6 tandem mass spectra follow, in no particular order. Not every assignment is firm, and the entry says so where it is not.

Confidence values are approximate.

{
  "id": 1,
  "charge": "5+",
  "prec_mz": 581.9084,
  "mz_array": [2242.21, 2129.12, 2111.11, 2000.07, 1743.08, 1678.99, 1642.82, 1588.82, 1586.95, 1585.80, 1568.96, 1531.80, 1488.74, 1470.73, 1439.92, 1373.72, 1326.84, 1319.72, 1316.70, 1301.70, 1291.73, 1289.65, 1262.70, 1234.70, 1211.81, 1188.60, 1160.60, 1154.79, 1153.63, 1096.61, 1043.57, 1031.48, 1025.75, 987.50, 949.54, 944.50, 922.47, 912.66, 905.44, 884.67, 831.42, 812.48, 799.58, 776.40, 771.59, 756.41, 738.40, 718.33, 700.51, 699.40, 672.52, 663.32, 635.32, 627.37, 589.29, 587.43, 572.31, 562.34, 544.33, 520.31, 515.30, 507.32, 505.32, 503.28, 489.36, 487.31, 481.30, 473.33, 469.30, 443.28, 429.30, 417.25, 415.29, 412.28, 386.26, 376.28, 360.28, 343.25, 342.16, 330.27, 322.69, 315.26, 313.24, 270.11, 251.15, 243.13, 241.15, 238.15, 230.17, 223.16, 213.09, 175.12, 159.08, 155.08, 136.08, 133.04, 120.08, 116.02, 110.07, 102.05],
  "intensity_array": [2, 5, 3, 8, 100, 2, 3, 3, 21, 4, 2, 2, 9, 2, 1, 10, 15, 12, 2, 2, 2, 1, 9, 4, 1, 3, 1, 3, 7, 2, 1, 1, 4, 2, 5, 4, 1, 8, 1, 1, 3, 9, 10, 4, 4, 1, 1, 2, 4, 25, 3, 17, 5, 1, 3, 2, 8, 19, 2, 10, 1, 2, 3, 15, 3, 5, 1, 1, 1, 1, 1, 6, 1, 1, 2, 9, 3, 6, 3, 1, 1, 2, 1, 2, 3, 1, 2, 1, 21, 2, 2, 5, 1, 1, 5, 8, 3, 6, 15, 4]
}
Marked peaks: 376.28 (y1 +K(tmt)), 505.32 (y2 +E), 562.34 (y3 +G), 699.40 (y4 +H), 812.48 (y5 +L), 949.54 (y6 +H), 1096.61 (y7 +F), 1153.63 (y8 +G), 1316.70 (y9 +Y), 1373.72 (y10 +G), 1488.74 (y11 +N(deam)), 1585.80 (y12 +P), 1642.82 (y13 +G), 2000.07 (y14 +K(tmt)), 2129.12 (y15 +E), 2242.21 (y16 +L), 343.25 (b1 +(tmt)-L), 503.28 (b2 +C(cam)), 663.32 (b3 +C(cam)), 776.40 (b4 +L), 905.44 (b5 +E), 1262.70 (b6 +K(tmt)), 1319.72 (b7 +G), 1531.80 (b9 +PN(deam)), 1588.82 (b10 +G), 487.31 (y2-H2O), 544.33 (y3-H2O), 1470.73 (y11-H2O), 2111.11 (y15-H2O), 1301.70 (b7-H2O), 315.26 (a1), 635.32 (a3), 1234.70 (a6), 1291.73 (a7), 155.08 (int. GP), 213.09 (int. PN(deam)), 223.16 (int. HL-CO), 243.13 (int. LE), 251.15 (int. HL), 270.11 (int. GPN(deam)), 342.16 (int. GFH), 415.29 (int. K(tmt)G), 627.37 (int. K(tmt)GPN(deam)), 102.05 (E immonium), 110.07 (H immonium), 120.08 (F immonium), 133.04 (C(cam) immonium), 136.08 (Y immonium), 230.17 (cleaved tag)
Putative IDs:
- (tmt)-LC(cam)C(cam)LEK(tmt)GPN(deam)GYGFHLHGEK(tmt) at M+1, 90%
PTMs: a TMT 6/10/11-plex tag on the N-terminus, carbamidomethylation on C2, carbamidomethylation on C3, a TMT 6/10/11-plex tag on K6, deamidation on N9 and a TMT 6/10/11-plex tag on K19 | Matched intensity: 52%

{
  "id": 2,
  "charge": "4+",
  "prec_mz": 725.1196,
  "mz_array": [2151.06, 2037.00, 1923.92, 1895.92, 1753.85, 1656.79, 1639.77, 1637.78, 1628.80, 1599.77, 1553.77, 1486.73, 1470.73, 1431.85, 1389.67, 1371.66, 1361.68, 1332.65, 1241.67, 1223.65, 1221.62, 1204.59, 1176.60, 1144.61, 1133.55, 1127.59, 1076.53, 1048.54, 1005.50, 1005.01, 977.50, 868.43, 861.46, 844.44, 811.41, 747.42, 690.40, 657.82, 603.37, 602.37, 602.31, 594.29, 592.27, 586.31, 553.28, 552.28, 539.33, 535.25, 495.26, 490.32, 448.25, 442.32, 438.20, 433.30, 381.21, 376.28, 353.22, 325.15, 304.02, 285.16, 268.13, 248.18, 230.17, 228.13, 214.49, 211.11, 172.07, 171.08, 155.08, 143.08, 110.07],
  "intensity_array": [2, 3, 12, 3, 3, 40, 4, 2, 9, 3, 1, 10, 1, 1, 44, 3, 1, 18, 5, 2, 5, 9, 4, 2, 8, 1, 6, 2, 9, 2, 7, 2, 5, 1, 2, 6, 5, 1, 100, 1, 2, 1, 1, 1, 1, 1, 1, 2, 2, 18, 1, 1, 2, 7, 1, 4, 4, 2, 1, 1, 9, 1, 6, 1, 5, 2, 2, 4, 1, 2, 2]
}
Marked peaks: 376.28 (y1 +K(tmt)), 433.30 (y2 +G), 490.32 (y3 +G), 603.37 (y4 +P(ox)), 690.40 (y5 +S), 747.42 (y6 +G), 861.46 (y7 +N), 1144.61 (y10 +P(ox)GI), 1241.67 (y11 +P), 586.31 (b4), 811.41 (b6 +PQ), 868.43 (b7 +G), 1005.50 (b8 +H), 1076.53 (b9 +A), 1133.55 (b10 +G), 1204.59 (b11 +A), 1332.65 (b12 +Q), 1389.67 (b13 +G), 1486.73 (b14 +P), 1599.77 (b15 +P(ox)), 1656.79 (b16 +G), 1753.85 (b17 +P), 1923.92 (b19 +P(ox)G), 2037.00 (b20 +I), 2151.06 (b21 +N), 844.44 (y7-NH3), 1127.59 (y10-NH3), 1223.65 (y11-H2O), 594.29 (b11-NH3++), 657.82 (b12-H2O++), 1371.66 (b13-H2O), 1639.77 (b16-NH3), 977.50 (a8), 1048.54 (a9), 1176.60 (a11), 1361.68 (a13), 1628.80 (a16), 1895.92 (a19), 143.08 (int. P(ox)G-CO), 155.08 (int. GP), 171.08 (int. P(ox)G), 172.07 (int. NG), 211.11 (int. PP(ox)), 228.13 (int. IN), 268.13 (int. P(ox)GP), 285.16 (int. GIN), 325.15 (int. GPP(ox)G), 381.21 (int. PP(ox)GI), 438.20 (int. P(ox)GPP(ox)G), 495.26 (int. PP(ox)GIN), 535.25 (int. PP(ox)GPP(ox)G), 552.28 (int. PP(ox)GING), 110.07 (H immonium), 230.17 (cleaved tag)
Putative IDs:
- (tmt)-GEP(ox)GPQGHAGAQGPP(ox)GPP(ox)GINGSP(ox)GGK(tmt), 70%
- none of these, 30%

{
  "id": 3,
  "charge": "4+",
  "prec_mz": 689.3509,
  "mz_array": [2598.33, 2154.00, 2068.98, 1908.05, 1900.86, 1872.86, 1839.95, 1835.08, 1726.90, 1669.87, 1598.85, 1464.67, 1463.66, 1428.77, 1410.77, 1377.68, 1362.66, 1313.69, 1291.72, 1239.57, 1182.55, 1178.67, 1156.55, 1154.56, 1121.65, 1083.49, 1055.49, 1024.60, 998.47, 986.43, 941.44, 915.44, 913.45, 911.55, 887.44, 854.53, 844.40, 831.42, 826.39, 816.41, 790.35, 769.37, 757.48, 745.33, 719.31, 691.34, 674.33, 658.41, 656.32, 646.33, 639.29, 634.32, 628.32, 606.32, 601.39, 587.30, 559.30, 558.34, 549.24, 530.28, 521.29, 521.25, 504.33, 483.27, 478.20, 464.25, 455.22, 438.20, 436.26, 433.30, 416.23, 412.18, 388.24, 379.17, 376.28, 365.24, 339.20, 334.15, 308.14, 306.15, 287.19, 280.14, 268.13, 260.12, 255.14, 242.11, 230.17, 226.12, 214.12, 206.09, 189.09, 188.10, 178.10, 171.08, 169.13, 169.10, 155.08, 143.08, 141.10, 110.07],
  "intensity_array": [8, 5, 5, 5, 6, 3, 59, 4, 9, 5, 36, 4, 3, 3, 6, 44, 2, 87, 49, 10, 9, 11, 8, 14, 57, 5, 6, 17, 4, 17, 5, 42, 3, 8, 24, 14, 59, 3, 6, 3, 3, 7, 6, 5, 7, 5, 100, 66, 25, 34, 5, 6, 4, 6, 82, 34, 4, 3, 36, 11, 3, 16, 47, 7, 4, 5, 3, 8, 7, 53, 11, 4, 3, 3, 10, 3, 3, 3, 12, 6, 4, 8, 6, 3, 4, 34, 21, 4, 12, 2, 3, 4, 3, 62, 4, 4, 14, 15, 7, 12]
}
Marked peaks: 376.28 (y1 +K(tmt)), 433.30 (y2 +G), 504.33 (y3 +A), 601.39 (y4 +P), 658.41 (y5 +G), 757.48 (y6 +V), 854.53 (y7 +P), 911.55 (y8 +G), 1024.60 (y9 +P(ox)), 1121.65 (y10 +P), 1178.67 (y11 +G), 1291.72 (y12 +P(ox)), 1428.77 (y13 +H), 1598.85 (y15 +P(ox)G), 1669.87 (y16 +A), 1726.90 (y17 +G), 1839.95 (y18 +P(ox)), 287.19 (b1 +(tmt)-G), 416.23 (b2 +E), 530.28 (b3 +N), 587.30 (b4 +G), 674.33 (b5 +S), 844.40 (b7 +P(ox)G), 915.44 (b8 +A), 1156.55 (b11 +P(ox)GA), 1463.66 (b14 +P(ox)GH), 1900.86 (b19), 2154.00 (b22 +PVG), 656.32 (b5-H2O), 769.37 (b6-H2O), 826.39 (b7-H2O), 388.24 (a2), 559.30 (a4), 646.33 (a5), 816.41 (a7), 887.44 (a8), 1872.86 (a19), 141.10 (int. PA-CO), 143.08 (int. P(ox)G-CO), 155.08 (int. GP), 169.10 (int. PA), 171.08 (int. P(ox)G), 226.12 (int. GPA), 242.11 (int. P(ox)GA), 268.13 (int. P(ox)GP), 308.14 (int. P(ox)GH), 379.17 (int. AP(ox)GH), 412.18 (int. P(ox)GAP(ox)G), 438.20 (int. P(ox)GPP(ox)G), 464.25 (int. PP(ox)GPV), 478.20 (int. P(ox)GHP(ox)G), 549.24 (int. P(ox)GAP(ox)GH), 110.07 (H immonium), 230.17 (cleaved tag), 1464.67 (b14 13C)
Putative IDs:
- (tmt)-GENGSP(ox)GAP(ox)GAP(ox)GHP(ox)GPP(ox)GPVGPAGK(tmt), 75%
- none of these, 25%

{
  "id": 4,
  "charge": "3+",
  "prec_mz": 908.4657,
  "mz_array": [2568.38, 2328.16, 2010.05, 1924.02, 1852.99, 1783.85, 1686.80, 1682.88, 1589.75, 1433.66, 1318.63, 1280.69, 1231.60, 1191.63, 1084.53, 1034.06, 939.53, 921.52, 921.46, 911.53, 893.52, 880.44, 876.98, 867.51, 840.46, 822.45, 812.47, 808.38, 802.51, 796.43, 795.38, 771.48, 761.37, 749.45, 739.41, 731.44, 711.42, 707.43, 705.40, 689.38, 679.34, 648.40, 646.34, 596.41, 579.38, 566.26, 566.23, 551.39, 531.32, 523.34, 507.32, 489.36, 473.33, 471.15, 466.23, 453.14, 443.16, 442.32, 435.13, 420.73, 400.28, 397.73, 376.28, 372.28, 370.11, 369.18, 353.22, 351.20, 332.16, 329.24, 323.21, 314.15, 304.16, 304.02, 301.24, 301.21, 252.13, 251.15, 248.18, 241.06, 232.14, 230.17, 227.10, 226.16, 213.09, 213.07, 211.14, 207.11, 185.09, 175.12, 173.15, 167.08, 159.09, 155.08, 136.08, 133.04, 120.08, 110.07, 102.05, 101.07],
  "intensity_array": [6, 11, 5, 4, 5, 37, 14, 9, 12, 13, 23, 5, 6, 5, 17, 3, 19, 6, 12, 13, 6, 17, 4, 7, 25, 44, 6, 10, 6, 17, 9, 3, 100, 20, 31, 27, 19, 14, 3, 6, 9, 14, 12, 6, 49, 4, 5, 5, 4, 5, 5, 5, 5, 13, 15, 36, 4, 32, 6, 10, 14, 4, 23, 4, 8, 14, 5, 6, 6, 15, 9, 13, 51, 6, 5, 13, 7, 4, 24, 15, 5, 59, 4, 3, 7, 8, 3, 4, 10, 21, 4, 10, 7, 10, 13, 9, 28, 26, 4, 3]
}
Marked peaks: 175.12 (y1 +R), 304.16 (y2 +E), 566.26 (y4 +FD), 679.34 (y5 +I), 808.38 (y6 +E), 921.46 (y7 +L), 1084.53 (y8 +Y), 1231.60 (y9 +F), 1318.63 (y10 +S), 1433.66 (y11 +D), 1589.75 (y13 +GV), 795.38 (y13++), 1686.80 (y14 +P), 1783.85 (y15 +P), 329.24 (b1 +(tmt)-V), 442.32 (b2 +I), 579.38 (b3 +H), 739.41 (b4 +C(cam)), 840.46 (b5 +T), 420.73 (b5++), 939.53 (b6 +V), 822.45 (b5-H2O), 921.52 (b6-H2O), 301.24 (a1), 551.39 (a3), 711.42 (a4), 812.47 (a5), 911.53 (a6), 155.08 (int. PG), 251.15 (int. IH), 252.13 (int. PPG), 351.20 (int. VPPG), 369.18 (int. PGVD), 466.23 (int. PPGVD), 102.05 (E immonium), 110.07 (H immonium), 120.08 (F immonium), 133.04 (C(cam) immonium), 136.08 (Y immonium), 230.17 (cleaved tag)
Putative IDs:
- (tmt)-VIHC(cam)TVPPGVDSFYLEIFDER at M+1, 99%
PTMs: a TMT 6/10/11-plex tag on the N-terminus and carbamidomethylation on C4 | Matched intensity: 53%

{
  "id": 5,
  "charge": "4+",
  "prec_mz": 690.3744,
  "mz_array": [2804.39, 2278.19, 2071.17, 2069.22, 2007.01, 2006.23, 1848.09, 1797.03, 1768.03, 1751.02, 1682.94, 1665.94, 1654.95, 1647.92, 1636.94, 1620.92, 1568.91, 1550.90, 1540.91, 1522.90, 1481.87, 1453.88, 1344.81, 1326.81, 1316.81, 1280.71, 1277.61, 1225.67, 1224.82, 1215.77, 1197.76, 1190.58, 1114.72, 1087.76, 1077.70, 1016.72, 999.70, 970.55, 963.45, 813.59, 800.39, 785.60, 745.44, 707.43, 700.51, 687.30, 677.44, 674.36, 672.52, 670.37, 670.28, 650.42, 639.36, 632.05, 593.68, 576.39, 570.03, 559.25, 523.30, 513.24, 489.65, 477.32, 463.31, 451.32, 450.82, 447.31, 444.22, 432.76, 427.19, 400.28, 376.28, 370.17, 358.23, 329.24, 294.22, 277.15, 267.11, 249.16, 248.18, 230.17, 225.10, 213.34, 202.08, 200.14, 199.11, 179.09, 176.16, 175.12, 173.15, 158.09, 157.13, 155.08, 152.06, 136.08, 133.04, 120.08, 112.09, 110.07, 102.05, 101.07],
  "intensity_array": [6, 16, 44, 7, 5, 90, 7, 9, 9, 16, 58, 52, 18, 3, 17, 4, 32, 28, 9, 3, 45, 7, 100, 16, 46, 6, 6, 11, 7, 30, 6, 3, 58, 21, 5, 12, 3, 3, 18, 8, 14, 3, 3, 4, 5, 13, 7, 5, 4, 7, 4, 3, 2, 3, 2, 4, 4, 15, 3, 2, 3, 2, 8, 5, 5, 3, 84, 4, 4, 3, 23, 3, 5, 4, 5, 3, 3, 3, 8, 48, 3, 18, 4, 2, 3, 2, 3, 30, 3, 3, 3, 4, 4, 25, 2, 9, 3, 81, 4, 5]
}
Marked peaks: 175.12 (y1 +R), 444.22 (y4 +GPD), 559.25 (y5 +N(deam)), 687.30 (y6 +Q), 800.39 (y7 +L), 963.45 (y8 +Y), 1190.58 (y10 +NI), 1277.61 (y11 +S), 294.22 (b1++ +(tmt)-K(tmt)), 700.51 (b2 +L), 813.59 (b3 +I), 450.82 (b4++ +S), 999.70 (b5 +V), 1114.72 (b6 +D), 1215.77 (b7 +T), 1344.81 (b8 +E), 1481.87 (b9 +H), 1568.91 (b10 +S), 1682.94 (b11 +N), 158.09 (y1-NH3), 370.17 (y3-NH3), 427.19 (y4-NH3), 670.28 (y6-NH3), 1197.76 (b7-H2O), 1326.81 (b8-H2O), 1550.90 (b10-H2O), 672.52 (a2), 785.60 (a3), 1316.81 (a8), 1453.88 (a9), 1540.91 (a10), 1654.95 (a11), 155.08 (int. GP), 202.08 (int. SN), 225.10 (int. HS), 249.16 (int. IY-CO), 267.11 (int. EH), 277.15 (int. IY), 101.07 (Q immonium), 102.05 (E immonium), 110.07 (H immonium), 112.09 (R-NH3 immonium), 136.08 (Y immonium), 230.17 (cleaved tag), 451.32 (b4++ 13C)
Putative IDs:
- (tmt)-K(tmt)LISVDTEHSNIYLQN(deam)GPDR, 99%
PTMs: a TMT 6/10/11-plex tag on the N-terminus, a TMT 6/10/11-plex tag on K1 and deamidation on N16 | Matched intensity: 63%

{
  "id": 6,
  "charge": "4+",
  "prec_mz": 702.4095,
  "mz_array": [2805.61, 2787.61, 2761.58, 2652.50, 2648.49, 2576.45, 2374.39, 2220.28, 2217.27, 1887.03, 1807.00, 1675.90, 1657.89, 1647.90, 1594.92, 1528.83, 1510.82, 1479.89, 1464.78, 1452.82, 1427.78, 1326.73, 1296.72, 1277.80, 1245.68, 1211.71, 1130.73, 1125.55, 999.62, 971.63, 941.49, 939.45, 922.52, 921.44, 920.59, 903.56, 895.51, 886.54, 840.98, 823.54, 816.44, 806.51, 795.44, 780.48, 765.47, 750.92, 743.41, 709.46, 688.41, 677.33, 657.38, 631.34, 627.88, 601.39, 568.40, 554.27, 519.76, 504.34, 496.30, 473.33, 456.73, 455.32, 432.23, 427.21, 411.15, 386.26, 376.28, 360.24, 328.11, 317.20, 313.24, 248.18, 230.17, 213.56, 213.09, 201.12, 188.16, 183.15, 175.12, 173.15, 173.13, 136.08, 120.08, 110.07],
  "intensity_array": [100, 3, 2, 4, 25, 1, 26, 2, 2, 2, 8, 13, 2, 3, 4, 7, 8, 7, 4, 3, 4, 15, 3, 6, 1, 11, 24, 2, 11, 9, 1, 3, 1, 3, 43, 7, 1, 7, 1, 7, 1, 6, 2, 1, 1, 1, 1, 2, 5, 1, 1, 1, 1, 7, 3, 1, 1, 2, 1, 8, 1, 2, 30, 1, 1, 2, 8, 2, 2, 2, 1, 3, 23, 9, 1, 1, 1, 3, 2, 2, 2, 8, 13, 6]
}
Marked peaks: 376.28 (y1 +K(tmt)), 473.33 (y2 +P), 823.54 (y5 +PPR), 920.59 (y6 +P), 1130.73 (y8 +PL), 1277.80 (y9 +F), 1479.89 (y11 +TT), 1594.92 (y12 +D), 1807.00 (y14 +PD), 2374.39 (y17 +PK(tmt)L), 317.20 (b1 +(tmt)-S), 432.23 (b2 +D), 886.54 (b4 +PK(tmt)), 999.62 (b5 +L), 1211.71 (b7 +PD), 1326.73 (b8 +D), 1427.78 (b9 +T), 1528.83 (b10 +T), 1675.90 (b11 +F), 455.32 (y2-H2O), 709.46 (y4-NH3), 806.51 (y5-NH3), 903.56 (y6-NH3), 1510.82 (b10-H2O), 1657.89 (b11-H2O), 971.63 (a5), 1647.90 (a11), 2805.61 (p), 213.09 (int. DP), 328.11 (int. PDD), 568.40 (int. PK(tmt)L), 780.48 (int. PK(tmt)LPD), 895.51 (int. PK(tmt)LPDD), 120.08 (F immonium), 230.17 (cleaved tag)
Putative IDs:
- (tmt)-SDPK(tmt)LPDDTTFPLPPPRPK(tmt) at M+1, 99%
PTMs: a TMT 6/10/11-plex tag on the N-terminus, a TMT 6/10/11-plex tag on K4 and a TMT 6/10/11-plex tag on K19 | Matched intensity: 75%

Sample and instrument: organism=Homo sapiens. The digesting enzyme was trypsin. The peptides were measured on Q Exactive HF-X. The software merged each recognised isotope cluster into one peak at charge 1.